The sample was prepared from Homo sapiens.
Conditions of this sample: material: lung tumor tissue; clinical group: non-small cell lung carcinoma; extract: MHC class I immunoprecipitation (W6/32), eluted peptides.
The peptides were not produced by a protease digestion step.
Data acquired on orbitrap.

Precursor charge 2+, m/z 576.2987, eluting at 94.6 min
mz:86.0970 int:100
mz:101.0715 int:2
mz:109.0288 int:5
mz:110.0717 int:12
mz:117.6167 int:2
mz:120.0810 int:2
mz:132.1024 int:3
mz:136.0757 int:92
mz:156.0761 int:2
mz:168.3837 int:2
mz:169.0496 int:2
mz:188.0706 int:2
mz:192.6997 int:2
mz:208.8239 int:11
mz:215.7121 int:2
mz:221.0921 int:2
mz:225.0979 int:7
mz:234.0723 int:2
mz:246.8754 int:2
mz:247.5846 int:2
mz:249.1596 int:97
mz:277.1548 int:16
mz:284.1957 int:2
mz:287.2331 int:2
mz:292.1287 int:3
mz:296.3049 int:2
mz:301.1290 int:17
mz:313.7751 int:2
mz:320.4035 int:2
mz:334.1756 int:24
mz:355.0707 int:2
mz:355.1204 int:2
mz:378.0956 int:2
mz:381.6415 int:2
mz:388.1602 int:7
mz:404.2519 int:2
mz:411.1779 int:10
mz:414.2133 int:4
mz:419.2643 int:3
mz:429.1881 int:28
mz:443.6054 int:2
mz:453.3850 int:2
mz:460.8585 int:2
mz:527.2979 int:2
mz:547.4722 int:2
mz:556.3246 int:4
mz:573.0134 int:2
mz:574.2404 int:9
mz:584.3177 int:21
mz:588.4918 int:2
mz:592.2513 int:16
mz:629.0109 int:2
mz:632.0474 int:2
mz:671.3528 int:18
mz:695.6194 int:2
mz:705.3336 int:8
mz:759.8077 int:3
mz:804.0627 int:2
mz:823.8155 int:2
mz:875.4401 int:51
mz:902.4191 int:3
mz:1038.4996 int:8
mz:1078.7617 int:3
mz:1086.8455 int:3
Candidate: LYGLIYHSW [firm, 99%]
Mods: none; Chemical formula: C58H78N12O13; Error: +1.5 ppm; Matched intensity: 79%; Cleavages seen: 7 of 8; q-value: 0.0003; Source protein: Voltage-dependent calcium channel subunit alpha-2/delta-2 (CACNA2D2, Q9NY47); Protein positions: 986-994; Protein's organism: Homo sapiens; Measured neutral mass: 1150.583 Da
Peak annotations:
86.0970,imm. L/I
110.0717,imm. H
136.0757,imm. Y
221.0921,YG internal
225.0979,HS internal
249.1596,a2+
277.1548,b2+
284.1957,GLI internal
292.1287,y2+
301.1290,YH internal
334.1756,b3+
388.1602,YHS internal
411.1779,y3-H2O+
414.2133,IYH internal
429.1881,y3+
527.2979,LIYH internal
574.2404,y4-H2O+
592.2513,y4+
705.3336,y5+
875.4401,y7+
1038.4996,y8+